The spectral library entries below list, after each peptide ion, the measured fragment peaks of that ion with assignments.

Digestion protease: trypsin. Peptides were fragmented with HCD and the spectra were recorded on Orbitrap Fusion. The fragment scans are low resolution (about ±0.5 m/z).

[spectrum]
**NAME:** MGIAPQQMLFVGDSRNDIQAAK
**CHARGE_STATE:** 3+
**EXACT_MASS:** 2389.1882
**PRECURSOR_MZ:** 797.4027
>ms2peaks
  129.17 / 68 (y_1-H2O)
  130.20 / 41
  133.05 / 79
  136.07 / 60
  147.10 / 59 (y_1)
  189.10 / 171 (b_2)
  215.20 / 37
  218.18 / 50 (y_2)
  226.12 / 120
  242.15 / 72
  274.15 / 58 (a_3)
  289.22 / 67 (y_3)
  302.17 / 326 (b_3)
  303.25 / 32
  345.09 / 62
  354.15 / 107
  371.15 / 30
  373.18 / 121 (b_4)
  417.20 / 41 (y_4)
  485.23 / 51
  501.88 / 132 (y_9^2)
  503.23 / 31
  530.34 / 54 (y_5)
  572.29 / 99
  598.34 / 54 (b_6)
  634.89 / 43
  667.76 / 74
  669.29 / 32
  672.07 / 29
  673.48 / 362 (y_18^3)
  697.16 / 114 (y_19^3)
  710.94 / 93 (y_13^2)
  735.34 / 35
  745.40 / 39
  767.47 / 106 (y_14^2)
  832.81 / 86 (y_15^2)
  833.47 / 71
  851.59 / 94
  857.57 / 63
  888.67 / 83
  897.09 / 242 (y_16^2)
  901.45 / 38
  943.74 / 59
  944.58 / 41
  952.52 / 69
  961.12 / 129 (y_17^2)
  962.28 / 36
  1000.92 / 91 (y_18-NH3^2 or y_18-H2O^2)
  1002.44 / 91 (y_9)
  1003.49 / 45 (y_9+i)
  1009.64 / 999 (y_18^2)
  1010.52 / 114
  1045.14 / 228 (y_19^2)
  1129.87 / 34
  1130.68 / 38
  1174.49 / 89 (y_11)
  1175.47 / 36 (y_11+i)
  1186.51 / 37
  1273.58 / 63
  1274.64 / 36
  1349.48 / 39
  1420.65 / 63 (y_13)
  1421.63 / 31 (y_13+i)
  1533.76 / 29 (y_14)
How sure: 99%

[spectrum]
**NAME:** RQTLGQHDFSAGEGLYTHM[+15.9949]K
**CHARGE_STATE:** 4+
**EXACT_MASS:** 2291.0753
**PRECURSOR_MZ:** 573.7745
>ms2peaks
  129.16 / 280
  136.10 / 588 (imm(Y))
  158.12 / 223
  169.08 / 193
  186.07 / 326
  187.08 / 221
  201.11 / 148
  217.03 / 335
  244.16 / 140
  245.12 / 119
  285.09 / 360 (b_2)
  294.11 / 164 (y_2)
  316.21 / 136
  348.21 / 238 (y_5^2)
  367.13 / 124
  389.19 / 80
  395.58 / 80
  399.22 / 73
  431.31 / 224
  433.35 / 162 (y_7^2)
  442.74 / 177
  468.57 / 538 (b_8^2)
  469.40 / 275
  499.25 / 139 (b_4)
  532.23 / 452 (y_4)
  542.37 / 559 (b_9^2)
  576.85 / 467 (b_10-H2O^2)
  585.85 / 400 (b_10^2)
  612.48 / 382 (b_11-H2O^2)
  621.36 / 260 (b_11^2)
  631.27 / 378
  649.86 / 607 (b_12^2)
  684.30 / 253 (b_6)
  695.23 / 450 (y_5)
  714.41 / 208 (b_13^2)
  742.93 / 999 (b_14^2)
  743.95 / 275
  757.31 / 245
  761.30 / 152
  799.40 / 197 (b_15^2)
  801.32 / 133
  821.43 / 88 (b_7)
  862.35 / 683
  863.33 / 214
  865.43 / 114 (y_7)
  885.33 / 160
  902.38 / 253
  903.46 / 76
  934.40 / 71
  937.43 / 55
  961.45 / 225
  962.38 / 69
  1000.07 / 42 (b_18^2)
  1001.46 / 44
  1016.44 / 39
  1033.42 / 92 (y_9-H2O)
  1042.47 / 39
  1047.59 / 53
  1101.48 / 16
  1142.85 / 17
  1153.42 / 19
  1160.88 / 15
  1170.49 / 27 (b_10)
  1209.90 / 13
How sure: 99%

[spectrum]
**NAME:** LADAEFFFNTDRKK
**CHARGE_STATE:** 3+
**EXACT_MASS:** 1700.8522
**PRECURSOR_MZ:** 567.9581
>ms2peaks
  120.22 / 373 (imm(F))
  129.08 / 400 (y_1-H2O)
  136.11 / 691
  157.08 / 644 (a_2)
  185.10 / 339 (b_2)
  187.10 / 306
  216.14 / 184 (y_3^2)
  219.09 / 211
  226.09 / 296
  235.11 / 533
  244.18 / 317
  263.13 / 222
  300.19 / 140 (b_3)
  303.29 / 99
  316.10 / 218
  365.17 / 117
  383.26 / 100
  384.24 / 121
  416.20 / 124
  431.36 / 157 (y_3)
  455.28 / 102
  463.21 / 120
  487.31 / 131
  496.21 / 224
  516.54 / 305
  556.16 / 239
  594.39 / 745
  595.03 / 239
  601.97 / 321 (y_9^2)
  634.37 / 417
  651.38 / 196
  666.44 / 187 (y_10^2)
  670.30 / 447
  693.54 / 170
  701.94 / 457 (y_11^2)
  747.38 / 214
  750.53 / 152 (y_12-H2O^2)
  759.49 / 999 (y_12^2)
  761.35 / 277 (y_6)
  795.03 / 866 (y_13^2)
  801.42 / 163
  807.43 / 176
  848.49 / 192
  858.72 / 215
  888.38 / 230
  894.15 / 353
  908.39 / 313 (y_7)
  909.36 / 157 (y_7+i)
  929.63 / 231
  962.52 / 261
  963.46 / 144
  985.41 / 95
  1016.48 / 87
  1017.50 / 65
  1032.51 / 55
  1038.56 / 46 (y_8-NH3)
  1055.50 / 273 (y_8 or b_9)
  1056.57 / 137
  1100.41 / 39
  1129.55 / 50
  1187.65 / 81
  1188.69 / 54
  1202.56 / 125 (y_9)
  1203.60 / 94 (y_9+i)
How sure: 99%